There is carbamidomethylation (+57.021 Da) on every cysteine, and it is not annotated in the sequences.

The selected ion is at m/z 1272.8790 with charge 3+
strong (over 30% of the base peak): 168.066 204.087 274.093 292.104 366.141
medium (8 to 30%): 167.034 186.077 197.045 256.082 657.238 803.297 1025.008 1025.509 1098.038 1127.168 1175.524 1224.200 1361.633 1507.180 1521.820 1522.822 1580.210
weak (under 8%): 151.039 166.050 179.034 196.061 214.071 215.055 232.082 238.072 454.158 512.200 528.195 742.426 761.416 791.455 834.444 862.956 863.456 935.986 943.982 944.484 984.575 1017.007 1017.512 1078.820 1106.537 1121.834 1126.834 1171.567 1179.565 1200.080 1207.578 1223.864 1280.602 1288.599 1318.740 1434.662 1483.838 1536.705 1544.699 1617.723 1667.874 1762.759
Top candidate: no peptide assigned

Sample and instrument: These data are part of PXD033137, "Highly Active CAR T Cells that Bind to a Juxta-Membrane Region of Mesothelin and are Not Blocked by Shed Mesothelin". The sample is from Homo sapiens. Shed MSLN isolated from ascites on an SS1P immunotoxin anti-MSLN affinity column (NHS-Sepharose), eluted at pH 3.0, fractionated, trypsin digested; LC-MS/MS on Orbitrap Fusion. Conditions of this sample: extract: anti-MSLN affinity-purified shed MSLN, trypsin digest; fraction: fraction 5. Digested with trypsin. The peptides were measured on Orbitrap Fusion.